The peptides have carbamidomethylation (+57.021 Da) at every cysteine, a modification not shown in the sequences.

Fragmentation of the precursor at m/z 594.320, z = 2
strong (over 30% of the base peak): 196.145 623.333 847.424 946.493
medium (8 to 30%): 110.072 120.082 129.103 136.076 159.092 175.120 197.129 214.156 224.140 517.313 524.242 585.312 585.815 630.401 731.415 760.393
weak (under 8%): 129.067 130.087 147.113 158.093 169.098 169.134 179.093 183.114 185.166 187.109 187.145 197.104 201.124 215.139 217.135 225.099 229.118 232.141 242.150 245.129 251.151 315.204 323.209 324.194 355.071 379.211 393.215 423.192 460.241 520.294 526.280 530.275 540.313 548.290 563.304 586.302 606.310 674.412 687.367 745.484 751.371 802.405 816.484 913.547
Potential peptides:
* QIVSHPFFGR | 0.99
PTMs: none; Theoretical neutral mass: 1186.6247 Da; Protein match: ER degradation-enhancing alpha-mannosidase-like protein 3 (EDEM3, Q9BZQ6); Location: 651-660; Observed mass: 1186.625 Da; Stretches of unproven order: Q1-I2
Ion assignments:
Imm-H 110.072
Imm-F 120.082
y(1)-NH3 158.093
internal-VS-H2O 169.098
y(1) 175.120
internal-VS 187.109
internal-SH-CO 197.104
a(2) 214.156
internal-PF-CO 217.135
b(2)-H2O 224.140
internal-SH 225.099
y(2) 232.141
b(2) 242.150
internal-PF 245.129
b(3)-H2O 323.209
b(3)-NH3 324.194
y(3) 379.211
y(4) 526.280
b(5)-NH3 548.290
precursor-H2O²⁺ 585.312
precursor-H2O²⁺ M+1 585.815
y(5)-NH3 606.310
y(5) 623.333
y(6) 760.393
y(7) 847.424
y(8) 946.493

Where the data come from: The sample was prepared from Homo sapiens. These are HCD spectra.